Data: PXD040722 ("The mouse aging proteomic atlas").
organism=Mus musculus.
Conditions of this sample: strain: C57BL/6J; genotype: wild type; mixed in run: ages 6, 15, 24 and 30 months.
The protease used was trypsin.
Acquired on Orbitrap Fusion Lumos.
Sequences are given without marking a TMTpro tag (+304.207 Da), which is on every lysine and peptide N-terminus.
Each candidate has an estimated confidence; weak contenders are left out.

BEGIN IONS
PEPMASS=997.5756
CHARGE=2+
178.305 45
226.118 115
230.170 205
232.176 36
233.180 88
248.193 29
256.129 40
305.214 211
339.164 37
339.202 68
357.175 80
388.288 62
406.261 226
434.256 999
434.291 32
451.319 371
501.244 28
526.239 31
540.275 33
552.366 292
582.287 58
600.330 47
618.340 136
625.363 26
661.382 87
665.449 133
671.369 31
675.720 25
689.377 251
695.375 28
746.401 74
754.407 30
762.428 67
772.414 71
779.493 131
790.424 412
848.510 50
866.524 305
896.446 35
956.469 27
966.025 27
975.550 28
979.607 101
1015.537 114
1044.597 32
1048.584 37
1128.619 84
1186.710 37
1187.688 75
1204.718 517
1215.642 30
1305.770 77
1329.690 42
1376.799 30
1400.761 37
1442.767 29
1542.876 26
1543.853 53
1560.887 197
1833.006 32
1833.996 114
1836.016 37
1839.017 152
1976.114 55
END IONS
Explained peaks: y1 (451.319), y2 (552.366), y3 (665.449), y4 (779.493), y5 (866.524), y6 (979.607), y8 (1204.718), y9 (1305.770), y10 (1376.799), y12 (1560.887), b1 (434.256), b3 (618.340), b4 (689.377), b5 (790.424), b7 (1015.537), b8 (1128.619), b9 (1215.642), b10 (1329.690), b11 (1442.767), y1-NH3 (434.291), y5-H2O (848.510), y8-H2O (1186.710), y8-NH3 (1187.688), y12-H2O (1542.876), b3-H2O (600.330), b4-H2O (671.369), b5-H2O (772.414), a1 (406.261), a4 (661.382), a5 (762.428), int(PQ) (226.118), int(PSA) (256.129), int(PQI) (339.202), int(PSAT) (357.175), int(PQISN) (540.275), int(PSATPQ) (582.287), tag ion (305.214)
Peptide call: EPSATPQISNLTK (prob. 0.99)
Molecular formula: C75[13C]14H150N18[15N]4O28
Precursor error: +1.3 ppm
Bonds covered: 10 of 12
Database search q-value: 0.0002
Source protein: CAP-Gly domain-containing linker protein 1 (Clip1, Q922J3)
Position in protein: 177-189